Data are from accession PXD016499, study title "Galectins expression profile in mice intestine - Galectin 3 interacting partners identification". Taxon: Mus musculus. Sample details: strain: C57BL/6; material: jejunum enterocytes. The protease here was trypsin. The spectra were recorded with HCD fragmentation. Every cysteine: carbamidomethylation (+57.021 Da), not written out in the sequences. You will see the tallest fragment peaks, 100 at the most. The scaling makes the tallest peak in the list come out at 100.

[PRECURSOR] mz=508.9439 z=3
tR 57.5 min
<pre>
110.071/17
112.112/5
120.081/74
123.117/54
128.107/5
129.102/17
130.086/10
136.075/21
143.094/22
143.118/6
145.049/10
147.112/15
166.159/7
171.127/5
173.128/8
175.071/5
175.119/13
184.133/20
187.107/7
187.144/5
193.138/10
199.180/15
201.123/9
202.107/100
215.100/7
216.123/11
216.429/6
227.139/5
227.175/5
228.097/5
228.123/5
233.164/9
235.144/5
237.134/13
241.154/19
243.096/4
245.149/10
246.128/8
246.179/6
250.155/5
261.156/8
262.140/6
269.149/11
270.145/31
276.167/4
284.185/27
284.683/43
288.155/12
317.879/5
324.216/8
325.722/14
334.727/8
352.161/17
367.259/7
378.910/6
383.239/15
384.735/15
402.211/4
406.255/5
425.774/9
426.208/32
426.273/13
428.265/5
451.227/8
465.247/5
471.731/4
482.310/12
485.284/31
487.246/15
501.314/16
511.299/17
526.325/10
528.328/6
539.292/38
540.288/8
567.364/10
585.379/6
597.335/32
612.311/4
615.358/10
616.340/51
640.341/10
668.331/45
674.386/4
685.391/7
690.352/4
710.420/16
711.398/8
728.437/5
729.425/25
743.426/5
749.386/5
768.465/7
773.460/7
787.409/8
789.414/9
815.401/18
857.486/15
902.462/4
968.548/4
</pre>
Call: [Delta:H(2)C(2)]-RENLEFIDVHVK [75%]
Neutral mass: 1523.810 Da
Assigned peaks: y1 (147.112), y2 (246.179), y3 (383.239), y4 (482.310), y5 (597.335), y6 (710.420), y7 (857.486), b3 (426.208), b4 (539.292), b5 (668.331), b6 (815.401), y1-H2O (129.102), y1-NH3 (130.086), a4 (511.299), a5 (640.341), a6 (787.409), int(DVH) (352.161), int(DVHV) (451.227), int(IDVH) (465.247), immonium H (110.071), immonium F (120.081)